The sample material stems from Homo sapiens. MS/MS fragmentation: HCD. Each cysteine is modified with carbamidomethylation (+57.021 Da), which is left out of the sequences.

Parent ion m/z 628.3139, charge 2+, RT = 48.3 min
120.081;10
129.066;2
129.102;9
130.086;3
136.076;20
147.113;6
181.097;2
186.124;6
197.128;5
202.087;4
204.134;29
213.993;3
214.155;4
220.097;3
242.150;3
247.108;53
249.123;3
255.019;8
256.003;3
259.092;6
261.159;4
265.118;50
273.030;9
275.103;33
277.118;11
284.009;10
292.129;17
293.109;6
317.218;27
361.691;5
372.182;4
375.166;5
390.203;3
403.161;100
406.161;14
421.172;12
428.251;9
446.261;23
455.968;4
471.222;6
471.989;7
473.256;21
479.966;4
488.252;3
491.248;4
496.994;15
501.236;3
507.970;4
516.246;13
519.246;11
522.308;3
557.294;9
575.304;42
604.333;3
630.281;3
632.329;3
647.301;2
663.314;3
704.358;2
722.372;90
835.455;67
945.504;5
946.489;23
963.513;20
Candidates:
#1 EYQLFEELGK | 0.99
Modifications: none | Calculated monoisotopic mass: 1254.6132 Da | Precursor mass error: +0.0 ppm | Share of listed intensity explained: 80% | Bond coverage: 8 of 9
Assignments: 147.113 = y1, 204.134 = y2, 317.218 = y3, 446.261 = y4, 575.304 = y5, 722.372 = y6, 361.691 = y6(2+), 835.455 = y7, 963.513 = y8, 421.172 = b3, 129.102 = y1-18, 130.086 = y1-17, 186.124 = y2-18, 428.251 = y4-18, 557.294 = y5-18, 704.358 = y6-18, 945.504 = y8-18, 946.489 = y8-17, 473.256 = y8-18(2+), 275.103 = b2-18, 403.161 = b3-18, 516.246 = b4-18, 663.314 = b5-18, 265.118 = a2, 214.155 = internal QL-28, 242.150 = internal QL, 249.123 = internal FE-28, 259.092 = internal EE, 261.159 = internal LF, 277.118 = internal FE, 292.129 = internal YQ, 390.203 = internal LFE, 406.161 = internal FEE, 519.246 = internal LFEE, 120.081 = imm. F, 136.076 = imm. Y